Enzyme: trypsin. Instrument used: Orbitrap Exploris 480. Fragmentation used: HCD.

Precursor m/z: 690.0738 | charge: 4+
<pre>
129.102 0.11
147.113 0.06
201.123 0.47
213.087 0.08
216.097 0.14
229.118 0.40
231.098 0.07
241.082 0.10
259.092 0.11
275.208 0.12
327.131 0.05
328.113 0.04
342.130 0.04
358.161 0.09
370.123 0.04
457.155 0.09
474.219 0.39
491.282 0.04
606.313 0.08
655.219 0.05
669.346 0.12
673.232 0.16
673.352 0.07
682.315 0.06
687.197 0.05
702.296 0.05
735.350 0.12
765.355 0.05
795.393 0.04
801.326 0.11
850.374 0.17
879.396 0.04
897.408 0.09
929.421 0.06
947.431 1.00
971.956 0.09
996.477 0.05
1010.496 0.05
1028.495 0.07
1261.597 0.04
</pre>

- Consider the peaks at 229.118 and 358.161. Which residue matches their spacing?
  Measured gap 129.043 versus residue mass 129.043: a match to glutamate (E).

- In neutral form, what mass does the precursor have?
  By the relation M = (m/z − 1.00728) × 4, M is 2756.266 Da.

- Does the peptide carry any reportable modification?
  No, none.

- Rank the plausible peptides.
  VEEESQLSQTHDLTNVPDEDTDKK (secure, 99%)

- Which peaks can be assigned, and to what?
  147.113 y1 | 275.208 y2 | 491.282 y4 | 606.313 y5 | 735.350 y6 | 850.374 y7 | 947.431 y8 | 474.219 y8 2+ | 1261.597 y11 | 971.956 y17 2+ | 1028.495 y18 2+ | 229.118 b2 | 358.161 b3 | 702.296 b6 | 129.102 y1-H2O | 929.421 y8-H2O | 897.408 b16-NH3 2+ | 201.123 a2 | 213.087 internal PD | 216.097 internal SQ | 231.098 internal EE-CO | 241.082 internal EE-H2O | 259.092 internal EE | 342.130 internal PDE | 457.155 internal PDED | 673.232 internal PDEDTD

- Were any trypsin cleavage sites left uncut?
  Cleavage was missed after K23, for a total of 1.

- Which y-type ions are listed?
  y1, y2, y4, y5, y6, y7, y8, y11, y17 and y18.

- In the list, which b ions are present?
  b2, b3 and b6.

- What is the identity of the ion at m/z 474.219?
  m/z: 474.219 | Ion: y8 2+ | Description: the last 8 residues (PDEDTDKK), charge 2+